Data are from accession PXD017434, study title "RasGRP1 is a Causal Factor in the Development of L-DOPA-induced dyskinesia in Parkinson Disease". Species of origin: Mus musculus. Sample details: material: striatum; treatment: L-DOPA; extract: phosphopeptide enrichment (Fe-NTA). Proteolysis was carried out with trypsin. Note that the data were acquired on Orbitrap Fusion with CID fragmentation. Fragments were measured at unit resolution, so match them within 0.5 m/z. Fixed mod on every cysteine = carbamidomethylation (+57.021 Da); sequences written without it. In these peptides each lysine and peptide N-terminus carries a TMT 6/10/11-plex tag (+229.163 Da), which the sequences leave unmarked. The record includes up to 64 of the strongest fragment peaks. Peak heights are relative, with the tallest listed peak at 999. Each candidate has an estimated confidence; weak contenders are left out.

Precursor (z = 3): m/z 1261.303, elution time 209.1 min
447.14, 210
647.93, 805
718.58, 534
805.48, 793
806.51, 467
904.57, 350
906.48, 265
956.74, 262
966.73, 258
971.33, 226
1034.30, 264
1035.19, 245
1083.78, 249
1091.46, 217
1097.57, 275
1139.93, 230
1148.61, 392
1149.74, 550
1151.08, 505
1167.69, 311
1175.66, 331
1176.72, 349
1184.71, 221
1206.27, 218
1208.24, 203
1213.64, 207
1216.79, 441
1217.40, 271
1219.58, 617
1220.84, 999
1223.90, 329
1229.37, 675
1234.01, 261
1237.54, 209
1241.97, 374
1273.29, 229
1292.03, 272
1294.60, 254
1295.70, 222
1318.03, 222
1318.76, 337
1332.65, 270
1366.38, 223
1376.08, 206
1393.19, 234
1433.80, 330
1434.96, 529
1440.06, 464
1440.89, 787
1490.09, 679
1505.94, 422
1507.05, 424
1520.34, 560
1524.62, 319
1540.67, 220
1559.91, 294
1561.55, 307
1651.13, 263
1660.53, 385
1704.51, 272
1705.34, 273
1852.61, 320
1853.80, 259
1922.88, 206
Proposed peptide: HLSNVSSTGSIDMVDS(ph)PQLATLADEVSASLAK
How sure: about even
Runners-up: HLSNVSSTGS(ph)IDMVDSPQLATLADEVSASLAK - less likely; HLS(ph)NVSSTGSIDMVDSPQLATLADEVSASLAK - less likely; HLSNVS(ph)STGSIDMVDSPQLATLADEVSASLAK - less likely
The doubt is over which residue is modified.
Peak labels (top candidate):
447.14, 210 = unassigned
647.93, 805 = unassigned
718.58, 534 = y5
805.48, 793 = y6
806.51, 467 = y6 iso1
904.57, 350 = y7
906.48, 265 = unassigned
956.74, 262 = y17-H3PO4^2+
966.73, 258 = unassigned
971.33, 226 = unassigned
1034.30, 264 = b18-H3PO4^2+
1035.19, 245 = unassigned
1083.78, 249 = unassigned
1091.46, 217 = unassigned
1097.57, 275 = unassigned
1139.93, 230 = b19^2+
1148.61, 392 = y9
1149.74, 550 = unassigned
1151.08, 505 = unassigned
1167.69, 311 = unassigned
1175.66, 331 = unassigned
1176.72, 349 = b21-H3PO4^2+
1184.71, 221 = unassigned
1206.27, 218 = unassigned
1208.24, 203 = unassigned
1213.64, 207 = unassigned
1216.79, 441 = b21-H2O^2+
1217.40, 271 = unassigned
1219.58, 617 = y10
1220.84, 999 = unassigned
1223.90, 329 = unassigned
1229.37, 675 = unassigned
1234.01, 261 = unassigned
1237.54, 209 = unassigned
1241.97, 374 = unassigned
1273.29, 229 = b22-H2O^2+
1292.03, 272 = y22^2+
1294.60, 254 = b11-H2O
1295.70, 222 = unassigned
1318.03, 222 = b23^2+
1318.76, 337 = unassigned
1332.65, 270 = y11
1366.38, 223 = unassigned
1376.08, 206 = unassigned
1393.19, 234 = unassigned
1433.80, 330 = y12
1434.96, 529 = unassigned
1440.06, 464 = b25^2+ or b26-H3PO4^2+
1440.89, 787 = unassigned
1490.09, 679 = unassigned
1505.94, 422 = unassigned
1507.05, 424 = unassigned
1520.34, 560 = unassigned
1524.62, 319 = unassigned
1540.67, 220 = b13-H2O
1559.91, 294 = unassigned
1561.55, 307 = unassigned
1651.13, 263 = unassigned
1660.53, 385 = unassigned
1704.51, 272 = unassigned
1705.34, 273 = unassigned
1852.61, 320 = unassigned
1853.80, 259 = unassigned
1922.88, 206 = b16-NH3